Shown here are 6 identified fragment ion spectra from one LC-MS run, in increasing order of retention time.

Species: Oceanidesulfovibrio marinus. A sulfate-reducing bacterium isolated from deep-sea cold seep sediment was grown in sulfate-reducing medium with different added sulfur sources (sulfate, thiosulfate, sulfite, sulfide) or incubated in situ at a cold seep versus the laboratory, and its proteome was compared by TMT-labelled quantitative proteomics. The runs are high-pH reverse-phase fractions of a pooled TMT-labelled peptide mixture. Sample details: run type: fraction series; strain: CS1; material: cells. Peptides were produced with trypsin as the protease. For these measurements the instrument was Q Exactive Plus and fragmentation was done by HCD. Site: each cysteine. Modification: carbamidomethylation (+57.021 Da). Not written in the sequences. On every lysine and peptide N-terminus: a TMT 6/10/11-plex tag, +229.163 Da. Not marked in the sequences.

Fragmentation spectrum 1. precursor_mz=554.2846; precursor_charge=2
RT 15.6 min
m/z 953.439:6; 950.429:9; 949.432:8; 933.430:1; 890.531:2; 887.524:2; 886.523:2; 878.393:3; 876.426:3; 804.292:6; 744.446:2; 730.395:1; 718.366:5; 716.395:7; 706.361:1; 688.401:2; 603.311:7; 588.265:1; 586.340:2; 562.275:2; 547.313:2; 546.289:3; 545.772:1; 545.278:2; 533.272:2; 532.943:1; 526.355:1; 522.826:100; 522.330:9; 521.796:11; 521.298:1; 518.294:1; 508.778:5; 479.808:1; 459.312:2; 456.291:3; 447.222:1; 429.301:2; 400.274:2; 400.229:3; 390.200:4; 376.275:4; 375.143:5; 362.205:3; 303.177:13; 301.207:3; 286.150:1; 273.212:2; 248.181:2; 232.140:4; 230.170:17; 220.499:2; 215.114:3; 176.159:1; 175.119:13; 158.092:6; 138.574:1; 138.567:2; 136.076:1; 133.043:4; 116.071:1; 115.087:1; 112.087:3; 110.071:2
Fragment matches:
* 175.119 = y1+ +R
* 232.140 = y2+ +G
* 562.275 = y5+ +GIC
* 718.366 = y7+ +GV
* 390.200 = b1+ +C
* 447.222 = b2+ +G
* 546.289 = b3+ +V
* 603.311 = b4+ +G
* 716.395 = b5+ +I
* 876.426 = b6+ +C
* 158.092 = y1-NH3+
* 215.114 = y2-NH3+
* 375.143 = y3-NH3+
* 362.205 = a1+
* 518.294 = a3+
* 688.401 = a5+
* 545.278 = parent-H2O++
* 545.772 = parent-NH3++
* 112.087 = imm(R-NH3)
* 133.043 = imm(C(cam))
* 230.170 = whole tag
Proposed peptide: CGVGICGR
Posterior probability: 99%
Competing matches: nothing close

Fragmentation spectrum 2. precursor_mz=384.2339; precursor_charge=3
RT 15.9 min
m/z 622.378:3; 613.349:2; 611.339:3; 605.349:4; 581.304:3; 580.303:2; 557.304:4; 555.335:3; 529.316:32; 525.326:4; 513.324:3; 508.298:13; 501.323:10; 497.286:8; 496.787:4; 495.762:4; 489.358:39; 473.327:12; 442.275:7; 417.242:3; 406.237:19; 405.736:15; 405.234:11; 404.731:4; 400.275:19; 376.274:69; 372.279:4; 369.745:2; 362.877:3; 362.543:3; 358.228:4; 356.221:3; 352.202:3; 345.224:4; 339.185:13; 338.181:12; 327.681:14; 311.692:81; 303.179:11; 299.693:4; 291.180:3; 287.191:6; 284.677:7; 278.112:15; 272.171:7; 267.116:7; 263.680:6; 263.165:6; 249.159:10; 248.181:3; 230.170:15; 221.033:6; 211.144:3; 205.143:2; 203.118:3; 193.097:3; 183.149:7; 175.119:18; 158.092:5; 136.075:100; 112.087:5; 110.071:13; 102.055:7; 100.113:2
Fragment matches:
* 175.119 = y1+ +R
* 272.171 = y2+ +P
* 525.326 = y4+ +PR
* 263.165 = y4++
* 622.378 = y5+ +P
* 311.692 = y5++
* 287.191 = b1+ +G
* 400.275 = b2+ +L
* 529.316 = b3+ +E
* 158.092 = y1-NH3+
* 508.298 = y4-NH3+
* 605.349 = y5-NH3+
* 303.179 = y5-NH3++
* 372.279 = a2+
* 501.323 = a3+
* 102.055 = imm(E)
* 112.087 = imm(R-NH3)
* 230.170 = whole tag
Proposed peptide: GLEPPRPR
Posterior probability: 98%
Competing matches: nothing close

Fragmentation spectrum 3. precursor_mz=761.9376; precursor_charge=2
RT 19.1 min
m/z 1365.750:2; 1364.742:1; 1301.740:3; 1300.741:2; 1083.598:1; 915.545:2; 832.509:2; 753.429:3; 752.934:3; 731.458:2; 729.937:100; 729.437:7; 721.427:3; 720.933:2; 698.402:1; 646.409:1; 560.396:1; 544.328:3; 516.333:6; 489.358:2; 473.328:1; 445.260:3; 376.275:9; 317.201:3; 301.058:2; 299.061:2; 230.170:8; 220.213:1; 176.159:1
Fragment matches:
* 376.275 = y1+ +K
* 489.358 = y2+ +I
* 560.396 = y3+ +A
* 731.458 = y5+ +GN
* 832.509 = y6+ +T
* 317.201 = b1+ +S
* 445.260 = b2+ +Q
* 544.328 = b3+ +V
* 915.545 = y7-CH4SO+
* 1083.598 = b9-CH4SO+
* 516.333 = a3+
* 729.937 = parent-CH4SO++
* 752.934 = parent-H2O++
* 230.170 = whole tag
* 753.429 = parent-H2O++ M+1
Proposed peptide: SQVM[Oxidation]TGNAIK
Posterior probability: 99%
Competing matches: nothing close

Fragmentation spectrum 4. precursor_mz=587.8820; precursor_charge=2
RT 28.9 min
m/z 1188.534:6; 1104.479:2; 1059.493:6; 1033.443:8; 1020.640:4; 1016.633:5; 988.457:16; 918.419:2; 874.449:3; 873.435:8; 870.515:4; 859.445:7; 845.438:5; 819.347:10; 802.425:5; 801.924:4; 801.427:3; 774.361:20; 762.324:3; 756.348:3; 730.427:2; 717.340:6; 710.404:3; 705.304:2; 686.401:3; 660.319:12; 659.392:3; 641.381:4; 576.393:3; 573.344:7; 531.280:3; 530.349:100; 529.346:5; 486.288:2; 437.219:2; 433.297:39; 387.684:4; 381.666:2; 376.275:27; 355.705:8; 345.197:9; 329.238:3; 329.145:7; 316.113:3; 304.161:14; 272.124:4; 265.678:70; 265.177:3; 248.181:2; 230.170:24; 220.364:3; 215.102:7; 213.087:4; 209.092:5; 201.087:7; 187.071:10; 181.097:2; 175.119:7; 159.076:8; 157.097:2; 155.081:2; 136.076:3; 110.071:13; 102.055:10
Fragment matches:
* 376.275 = y1+ +K
* 576.393 = y3+ +SI
* 486.288 = b4+
* 686.401 = b6+ +LS
* 230.170 = whole tag
Proposed peptide: GGAALSIK
Posterior probability: 90%
Competing matches: nothing close

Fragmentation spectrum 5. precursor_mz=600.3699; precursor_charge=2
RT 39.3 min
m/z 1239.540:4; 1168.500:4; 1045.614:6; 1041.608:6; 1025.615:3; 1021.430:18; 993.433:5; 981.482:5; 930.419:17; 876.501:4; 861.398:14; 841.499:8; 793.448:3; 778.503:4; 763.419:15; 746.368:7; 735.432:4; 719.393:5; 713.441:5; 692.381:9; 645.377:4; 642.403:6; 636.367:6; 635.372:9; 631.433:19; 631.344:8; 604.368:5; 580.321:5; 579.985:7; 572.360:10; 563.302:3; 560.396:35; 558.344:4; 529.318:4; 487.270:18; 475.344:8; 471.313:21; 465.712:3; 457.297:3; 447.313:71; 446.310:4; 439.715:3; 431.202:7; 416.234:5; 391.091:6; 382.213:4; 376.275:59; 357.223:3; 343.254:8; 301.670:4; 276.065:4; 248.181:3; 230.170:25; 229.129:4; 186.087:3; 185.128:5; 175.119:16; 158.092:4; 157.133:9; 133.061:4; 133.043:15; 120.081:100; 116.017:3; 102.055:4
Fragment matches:
* 175.119 = y1+ +R
* 416.234 = b2+ +GE
* 529.318 = b3+ +L
* 642.403 = b4+ +L
* 713.441 = b5+ +A
* 841.499 = b6+ +Q
* 1025.615 = b8+ +LA
* 158.092 = y1-NH3+
* 229.129 = y2-NH3+
* 102.055 = imm(E)
* 230.170 = whole tag
Proposed peptide: GELLAQLAR
Posterior probability: 90%
Competing matches: nothing close
Further peaks fit a co-eluting peptide: LQCDDCFALAK, charge 3, m/z 600.31; its peaks: y1+ 376.275, y2+ 447.313, b2+ 471.313, y3+ 560.396, b3+ 631.344, y4+ 631.433, b4+ 746.368, y5+ 778.503, b5+ 861.398, b6+ 1021.430, b7+ 1168.500, b8+ 1239.540

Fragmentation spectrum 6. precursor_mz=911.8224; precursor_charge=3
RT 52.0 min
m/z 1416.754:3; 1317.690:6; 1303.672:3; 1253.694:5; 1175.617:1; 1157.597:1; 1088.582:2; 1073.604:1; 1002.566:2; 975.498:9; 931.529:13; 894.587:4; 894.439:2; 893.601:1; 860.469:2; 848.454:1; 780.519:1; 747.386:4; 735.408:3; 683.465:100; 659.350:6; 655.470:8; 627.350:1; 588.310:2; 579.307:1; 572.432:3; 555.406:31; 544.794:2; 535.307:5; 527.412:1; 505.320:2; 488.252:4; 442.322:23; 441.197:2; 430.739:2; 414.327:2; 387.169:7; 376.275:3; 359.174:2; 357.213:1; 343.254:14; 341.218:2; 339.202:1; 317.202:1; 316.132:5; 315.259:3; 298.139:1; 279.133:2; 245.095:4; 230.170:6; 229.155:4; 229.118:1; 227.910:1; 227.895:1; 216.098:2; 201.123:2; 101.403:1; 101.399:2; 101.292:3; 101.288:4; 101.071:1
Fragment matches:
* 376.275 = y1+ +K
* 505.320 = y2+ +E
* 735.408 = y4+ +TE
* 931.529 = y6+ +PV
* 1002.566 = y7+ +A
* 1073.604 = y8+ +A
* 1317.690 = y10+ +PM[Oxidation]
* 659.350 = y10++
* 535.307 = b3+ +ASF
* 747.386 = b5+ +PD
* 860.469 = b6+ +L
* 975.498 = b7+ +D
* 1088.582 = b8+ +L
* 1175.617 = b9+ +S
* 1303.672 = b10+ +Q
* 1416.754 = b11+ +I
* 1253.694 = y10-CH4SO+
* 627.350 = y10-CH4SO++
* 1157.597 = b9-H2O+
* 101.071 = imm(Q)
* 230.170 = whole tag
Proposed peptide: ASFPDLDLSQIPM[Oxidation]AAPVTEEK
Posterior probability: 99%
Competing matches: nothing close